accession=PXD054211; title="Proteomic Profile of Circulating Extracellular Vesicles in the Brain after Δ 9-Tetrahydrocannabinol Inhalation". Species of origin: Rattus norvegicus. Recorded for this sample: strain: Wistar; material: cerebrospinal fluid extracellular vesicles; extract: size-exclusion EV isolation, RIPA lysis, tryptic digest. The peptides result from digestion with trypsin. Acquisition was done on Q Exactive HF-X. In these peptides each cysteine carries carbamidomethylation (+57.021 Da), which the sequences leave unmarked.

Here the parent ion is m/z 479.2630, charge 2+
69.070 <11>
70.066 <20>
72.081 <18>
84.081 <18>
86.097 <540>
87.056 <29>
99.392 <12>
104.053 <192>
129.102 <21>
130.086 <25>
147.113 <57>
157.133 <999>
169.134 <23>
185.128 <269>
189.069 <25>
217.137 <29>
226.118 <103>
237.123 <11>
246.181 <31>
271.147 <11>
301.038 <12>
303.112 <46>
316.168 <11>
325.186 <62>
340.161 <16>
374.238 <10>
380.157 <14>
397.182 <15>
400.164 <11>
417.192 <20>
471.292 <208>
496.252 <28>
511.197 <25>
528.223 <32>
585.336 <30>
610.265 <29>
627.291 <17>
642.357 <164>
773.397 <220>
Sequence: AIMGNPQVK, 0.99
Modifications: none; Chemical formula: C41H72N12O12S; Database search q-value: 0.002; Order taken from the database: A1-I2
What each peak is:
| m/z | ion |
|---|---|
| 147.113 | y1 |
| 246.181 | y2 |
| 374.238 | y3 |
| 471.292 | y4 |
| 585.336 | y5 |
| 642.357 | y6 |
| 773.397 | y7 |
| 185.128 | b2 |
| 316.168 | b3 |
| 129.102 | y1-H2O |
| 130.086 | y1-NH3 |
| 157.133 | a2 |
| 189.069 | internal MG |
| 226.118 | internal PQ |
| 303.112 | internal MGN |
| 325.186 | internal PQV |
| 340.161 | internal NPQ |
| 397.182 | internal GNPQ |
| 400.164 | internal MGNP |
| 70.066 | imm P |
| 72.081 | imm V |
| 84.081 | imm K-NH3 |
| 86.097 | imm L/I |
| 87.056 | imm N |
| 104.053 | imm M |